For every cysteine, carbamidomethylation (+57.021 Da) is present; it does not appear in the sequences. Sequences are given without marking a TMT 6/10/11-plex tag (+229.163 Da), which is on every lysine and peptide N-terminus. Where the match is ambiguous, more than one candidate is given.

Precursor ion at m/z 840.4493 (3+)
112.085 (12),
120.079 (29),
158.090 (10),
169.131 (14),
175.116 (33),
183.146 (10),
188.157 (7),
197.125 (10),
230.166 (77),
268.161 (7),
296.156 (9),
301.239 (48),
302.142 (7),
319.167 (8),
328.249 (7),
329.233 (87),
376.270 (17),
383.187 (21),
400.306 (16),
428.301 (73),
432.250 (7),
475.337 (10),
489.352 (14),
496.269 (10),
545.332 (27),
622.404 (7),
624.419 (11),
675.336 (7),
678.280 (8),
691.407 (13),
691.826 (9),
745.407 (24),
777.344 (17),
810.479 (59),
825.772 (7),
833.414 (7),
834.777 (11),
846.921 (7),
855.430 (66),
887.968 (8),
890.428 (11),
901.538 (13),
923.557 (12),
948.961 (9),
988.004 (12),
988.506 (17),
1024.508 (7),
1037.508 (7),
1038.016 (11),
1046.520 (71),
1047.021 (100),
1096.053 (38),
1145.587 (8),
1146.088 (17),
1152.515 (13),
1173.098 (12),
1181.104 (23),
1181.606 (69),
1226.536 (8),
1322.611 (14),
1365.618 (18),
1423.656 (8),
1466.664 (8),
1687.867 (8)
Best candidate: not identified
Observed mass: 2518.326 Da

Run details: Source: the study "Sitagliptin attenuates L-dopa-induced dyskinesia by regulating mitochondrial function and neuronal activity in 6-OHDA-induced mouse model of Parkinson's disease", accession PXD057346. The sample is from Mus musculus. Digest: trypsin. Spectra were acquired by HCD fragmentation; the instrument was Orbitrap Exploris 240.